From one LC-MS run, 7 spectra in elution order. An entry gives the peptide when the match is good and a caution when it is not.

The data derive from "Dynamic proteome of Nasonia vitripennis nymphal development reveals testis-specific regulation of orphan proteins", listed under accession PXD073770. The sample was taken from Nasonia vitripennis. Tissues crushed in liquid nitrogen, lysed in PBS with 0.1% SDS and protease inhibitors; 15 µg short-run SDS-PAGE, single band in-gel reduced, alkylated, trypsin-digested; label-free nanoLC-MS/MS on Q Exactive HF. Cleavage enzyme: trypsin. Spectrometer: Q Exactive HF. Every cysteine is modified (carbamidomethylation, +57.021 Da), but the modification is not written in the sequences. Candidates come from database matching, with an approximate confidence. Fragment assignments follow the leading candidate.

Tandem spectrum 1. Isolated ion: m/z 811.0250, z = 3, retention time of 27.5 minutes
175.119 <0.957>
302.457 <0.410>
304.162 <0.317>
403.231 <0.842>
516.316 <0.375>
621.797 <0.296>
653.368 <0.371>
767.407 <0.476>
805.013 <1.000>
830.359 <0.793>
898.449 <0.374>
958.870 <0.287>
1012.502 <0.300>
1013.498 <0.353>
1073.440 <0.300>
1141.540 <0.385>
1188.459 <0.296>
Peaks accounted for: 175.12 y1 +R; 304.16 y2 +E; 403.23 y3 +V; 516.32 y4 +I; 653.37 y5 +H; 767.41 y6 +N; 898.45 y7 +M; 1012.50 y8 +N; 1141.54 y9 +E; 621.80 y10^2 +T; 830.36 b7; 1073.44 b9 +NE; 1188.46 b10 +D; 805.01 p-NH3^3; 1013.50 y8 iso1
Best match: ERAENTENEDTENMNHIVER at M+1 (confidence 99%)

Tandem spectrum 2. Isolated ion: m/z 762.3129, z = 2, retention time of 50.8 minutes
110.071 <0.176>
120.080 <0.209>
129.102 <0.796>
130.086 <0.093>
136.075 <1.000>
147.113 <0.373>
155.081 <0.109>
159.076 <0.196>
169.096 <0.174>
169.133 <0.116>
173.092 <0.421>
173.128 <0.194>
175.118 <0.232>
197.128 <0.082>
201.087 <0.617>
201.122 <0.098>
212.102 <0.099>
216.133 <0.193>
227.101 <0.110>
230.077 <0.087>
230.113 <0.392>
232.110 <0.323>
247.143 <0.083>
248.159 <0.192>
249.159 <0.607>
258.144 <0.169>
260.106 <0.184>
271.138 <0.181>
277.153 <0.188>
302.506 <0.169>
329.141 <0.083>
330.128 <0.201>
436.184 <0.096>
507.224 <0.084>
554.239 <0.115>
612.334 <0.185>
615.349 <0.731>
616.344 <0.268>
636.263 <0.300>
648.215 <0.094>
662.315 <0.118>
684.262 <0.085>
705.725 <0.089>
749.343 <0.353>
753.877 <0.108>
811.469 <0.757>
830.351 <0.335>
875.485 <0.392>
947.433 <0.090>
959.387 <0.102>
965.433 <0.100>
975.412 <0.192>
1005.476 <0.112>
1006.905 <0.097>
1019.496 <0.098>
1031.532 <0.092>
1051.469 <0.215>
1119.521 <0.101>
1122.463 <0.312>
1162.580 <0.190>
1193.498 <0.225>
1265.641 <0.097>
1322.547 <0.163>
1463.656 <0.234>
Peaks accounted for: 147.11 y1 +K; 554.24 y4 +DYE; 830.35 y6 +FE; 959.39 y7 +E; 1122.46 y8 +Y; 1193.50 y9 +A; 1322.55 y10 +E; 201.09 b2 +AE; 330.13 b3 +E; 129.10 y1-H2O; 130.09 y1-NH3; 258.14 y2-H2O; 173.09 a2; 120.08 immonium F; 136.08 immonium Y
Best match: AEEAYEFEDYEK at M+1 (confidence 99%)

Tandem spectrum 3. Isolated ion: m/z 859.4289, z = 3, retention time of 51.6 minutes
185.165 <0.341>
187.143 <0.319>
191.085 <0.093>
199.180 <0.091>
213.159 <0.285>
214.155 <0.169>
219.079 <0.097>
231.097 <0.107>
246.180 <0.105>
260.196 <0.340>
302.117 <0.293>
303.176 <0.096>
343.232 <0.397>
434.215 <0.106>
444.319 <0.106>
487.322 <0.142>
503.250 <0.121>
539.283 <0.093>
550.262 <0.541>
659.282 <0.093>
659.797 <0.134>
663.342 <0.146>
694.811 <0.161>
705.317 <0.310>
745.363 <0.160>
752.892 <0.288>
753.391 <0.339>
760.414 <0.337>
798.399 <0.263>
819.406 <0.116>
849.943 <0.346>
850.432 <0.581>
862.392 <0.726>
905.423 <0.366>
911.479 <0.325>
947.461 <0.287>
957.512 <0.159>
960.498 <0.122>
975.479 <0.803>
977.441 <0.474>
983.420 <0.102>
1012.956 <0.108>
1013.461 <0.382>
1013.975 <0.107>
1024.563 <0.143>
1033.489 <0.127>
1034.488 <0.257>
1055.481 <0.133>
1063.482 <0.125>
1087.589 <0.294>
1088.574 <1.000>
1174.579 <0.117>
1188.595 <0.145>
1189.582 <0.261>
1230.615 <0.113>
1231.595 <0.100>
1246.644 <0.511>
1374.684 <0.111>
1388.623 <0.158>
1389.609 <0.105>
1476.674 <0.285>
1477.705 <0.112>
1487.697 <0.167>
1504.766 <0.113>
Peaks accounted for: 246.18 y2 +VK; 343.23 y3 +P; 862.39 y7; 975.48 y8 +I; 1088.57 y9 +L; 1231.60 y22^2; 659.28 b12^2; 1388.62 b13 +A; 694.81 b13^2; 1487.70 b14 +V; 798.40 y7-CH4SO; 911.48 y8-CH4SO; 1024.56 y9-CH4SO
Best match: LAQTADSDKEEEAVLIDM(ox)QEPVK at M+1 (confidence 85%)

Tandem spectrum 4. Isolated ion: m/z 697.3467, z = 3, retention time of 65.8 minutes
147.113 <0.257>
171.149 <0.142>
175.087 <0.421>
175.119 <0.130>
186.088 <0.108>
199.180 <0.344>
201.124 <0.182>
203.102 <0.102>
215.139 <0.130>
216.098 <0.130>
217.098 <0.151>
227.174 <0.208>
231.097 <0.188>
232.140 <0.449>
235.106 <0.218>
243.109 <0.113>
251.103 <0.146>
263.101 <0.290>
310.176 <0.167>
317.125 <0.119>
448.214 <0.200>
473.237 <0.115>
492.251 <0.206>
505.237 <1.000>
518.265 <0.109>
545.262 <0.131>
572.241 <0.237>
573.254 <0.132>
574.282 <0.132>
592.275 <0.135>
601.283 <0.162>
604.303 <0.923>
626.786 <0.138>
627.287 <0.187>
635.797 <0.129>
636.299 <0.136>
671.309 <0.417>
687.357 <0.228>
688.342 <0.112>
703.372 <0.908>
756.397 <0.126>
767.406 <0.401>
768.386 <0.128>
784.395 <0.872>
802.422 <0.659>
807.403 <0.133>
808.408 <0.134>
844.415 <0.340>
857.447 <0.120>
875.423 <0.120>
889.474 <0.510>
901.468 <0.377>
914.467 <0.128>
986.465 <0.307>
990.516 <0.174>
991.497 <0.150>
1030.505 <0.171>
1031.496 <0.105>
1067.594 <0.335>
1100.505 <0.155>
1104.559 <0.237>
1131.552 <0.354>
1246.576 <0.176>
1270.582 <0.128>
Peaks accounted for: 175.12 y1 +R; 232.14 y2 +G; 448.21 y4 +TD; 505.24 y5 +G; 604.30 y6 +V; 703.37 y7 +V; 889.47 y9 +SV; 990.52 y10 +T; 1104.56 y11 +N; 572.24 b5; 671.31 b6 +V; 784.40 b7 +L; 986.47 b8 +W(ox); 1100.51 b9 +N; 601.28 b10^2 +T; 216.10 y4-NH3^2; 844.42 y16-NH3^2; 592.28 b10-H2O^2; 1270.58 b11-H2O; 635.80 b11-H2O^2; 756.40 a7; 317.13 W(ox)N internal; 636.30 b11-H2O^2 iso1
Best match: DRNGEVLW(ox)NTSVVVGTDGR (confidence 75%)

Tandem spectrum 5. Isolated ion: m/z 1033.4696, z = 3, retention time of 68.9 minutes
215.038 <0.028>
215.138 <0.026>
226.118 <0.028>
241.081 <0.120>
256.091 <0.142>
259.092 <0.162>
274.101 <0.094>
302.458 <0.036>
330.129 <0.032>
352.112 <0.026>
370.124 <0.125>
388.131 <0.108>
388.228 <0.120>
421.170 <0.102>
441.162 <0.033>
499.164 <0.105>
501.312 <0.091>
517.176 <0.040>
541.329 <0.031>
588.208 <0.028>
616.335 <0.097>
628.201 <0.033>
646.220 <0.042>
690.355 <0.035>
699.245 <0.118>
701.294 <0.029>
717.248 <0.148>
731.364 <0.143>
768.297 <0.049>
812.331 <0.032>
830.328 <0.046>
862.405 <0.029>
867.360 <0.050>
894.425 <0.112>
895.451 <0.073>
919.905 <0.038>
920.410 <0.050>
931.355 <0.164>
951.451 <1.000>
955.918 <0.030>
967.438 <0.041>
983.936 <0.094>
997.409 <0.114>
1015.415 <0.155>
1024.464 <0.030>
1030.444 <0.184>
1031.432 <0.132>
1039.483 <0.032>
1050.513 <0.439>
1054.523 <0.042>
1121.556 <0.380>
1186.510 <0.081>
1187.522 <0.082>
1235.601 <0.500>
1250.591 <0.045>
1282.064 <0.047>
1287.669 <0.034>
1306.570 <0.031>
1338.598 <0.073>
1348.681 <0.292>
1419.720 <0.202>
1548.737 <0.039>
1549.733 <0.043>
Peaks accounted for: 768.30 y6; 931.36 y7 +Y; 1030.44 y8 +V; 1186.51 y10 +GV; 274.10 b3 +DSA; 421.17 b4 +F; 1250.59 b11; 862.41 b16^2; 919.91 b17^2 +D; 983.94 b19^2 +AG; 867.36 y7-CH4SO; 256.09 b3-H2O; 1024.46 b20-H2O^2; 920.41 b17^2 iso1; 1187.52 y10 iso1
Best match: DSAFITEVHHITGEGEDAGVVYCEM(ox)QGK at M+3 (confidence 90%)

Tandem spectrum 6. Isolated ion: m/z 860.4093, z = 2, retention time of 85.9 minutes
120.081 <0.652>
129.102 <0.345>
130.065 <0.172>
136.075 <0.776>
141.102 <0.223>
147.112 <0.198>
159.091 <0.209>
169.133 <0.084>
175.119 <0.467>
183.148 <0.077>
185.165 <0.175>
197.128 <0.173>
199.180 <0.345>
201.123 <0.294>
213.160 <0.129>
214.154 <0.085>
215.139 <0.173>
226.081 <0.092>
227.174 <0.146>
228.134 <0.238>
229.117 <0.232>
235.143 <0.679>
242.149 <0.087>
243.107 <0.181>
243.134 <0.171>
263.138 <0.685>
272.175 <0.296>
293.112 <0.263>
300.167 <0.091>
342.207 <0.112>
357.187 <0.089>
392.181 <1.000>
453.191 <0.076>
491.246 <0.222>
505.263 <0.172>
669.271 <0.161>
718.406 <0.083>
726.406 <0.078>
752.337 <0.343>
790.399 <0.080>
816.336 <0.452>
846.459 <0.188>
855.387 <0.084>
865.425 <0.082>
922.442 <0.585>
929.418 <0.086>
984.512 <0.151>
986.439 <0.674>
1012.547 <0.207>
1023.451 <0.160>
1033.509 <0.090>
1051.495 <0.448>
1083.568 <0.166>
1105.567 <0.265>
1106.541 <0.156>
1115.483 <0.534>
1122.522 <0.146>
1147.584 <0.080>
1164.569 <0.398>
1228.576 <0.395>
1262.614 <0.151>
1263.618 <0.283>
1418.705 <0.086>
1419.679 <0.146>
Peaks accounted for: 175.12 y1 +R; 453.19 y3 +M(ox)M; 669.27 y5 +TD; 816.34 y6 +F; 929.42 y7 +I; 986.44 y8 +G; 1115.48 y9 +E; 1228.58 y10 +L; 263.14 b2 +VY; 392.18 b3 +E; 491.25 b4 +V; 790.40 b7 +LEG; 752.34 y6-CH4SO; 865.43 y7-CH4SO; 922.44 y8-CH4SO; 1164.57 y10-CH4SO; 235.14 a2; 185.17 VL-CO internal; 201.12 EV-CO internal; 213.16 VL internal; 215.14 LE-CO internal; 229.12 EV internal; 243.13 LE internal; 293.11 YE internal; 505.26 YEVL internal; 120.08 immonium F; 136.08 immonium Y
Best match: VYEVLEGIFTDM(ox)MR at M+1 (confidence 50%); VYEVLEGIFTDMM(ox)R at M+1 (confidence 45%)
The site of the modification is ambiguous.

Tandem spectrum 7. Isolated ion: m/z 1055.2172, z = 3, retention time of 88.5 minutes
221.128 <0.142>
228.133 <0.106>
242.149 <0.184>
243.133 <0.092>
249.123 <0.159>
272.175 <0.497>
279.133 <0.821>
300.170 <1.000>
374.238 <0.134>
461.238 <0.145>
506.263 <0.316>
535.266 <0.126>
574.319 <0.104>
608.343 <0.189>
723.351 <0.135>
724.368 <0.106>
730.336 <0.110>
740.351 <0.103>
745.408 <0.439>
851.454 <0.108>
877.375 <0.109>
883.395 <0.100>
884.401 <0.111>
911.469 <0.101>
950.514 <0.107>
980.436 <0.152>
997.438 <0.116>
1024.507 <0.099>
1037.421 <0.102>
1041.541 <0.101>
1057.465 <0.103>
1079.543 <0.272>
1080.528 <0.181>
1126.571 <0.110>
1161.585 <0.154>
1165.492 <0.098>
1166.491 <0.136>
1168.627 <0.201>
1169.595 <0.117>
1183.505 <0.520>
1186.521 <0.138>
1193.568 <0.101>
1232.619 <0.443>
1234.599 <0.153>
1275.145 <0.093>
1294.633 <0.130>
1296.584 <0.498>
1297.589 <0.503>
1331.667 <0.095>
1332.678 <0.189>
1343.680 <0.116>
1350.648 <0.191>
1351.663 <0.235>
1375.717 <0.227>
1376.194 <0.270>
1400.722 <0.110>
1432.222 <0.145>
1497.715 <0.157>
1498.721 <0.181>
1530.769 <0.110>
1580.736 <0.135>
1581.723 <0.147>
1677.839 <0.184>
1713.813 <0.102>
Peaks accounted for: 535.27 y5; 745.41 y7 +PI; 1232.62 y11; 1331.67 y12 +V; 1530.77 y14 +AQ; 1677.84 y15 +F; 1161.59 y21^2; 1275.15 y24^2 +GGL; 1432.22 y27^2 +ISN; 300.17 b2 +IW; 1041.54 b10; 1024.51 b10-NH3; 272.18 a2; 228.13 GGL internal; 242.15 GLA internal; 1332.68 y12 iso1
Best match: IWISNGGLAEIMTVFAQVPM(ox)KDPITGETK at M+1 (confidence 85%)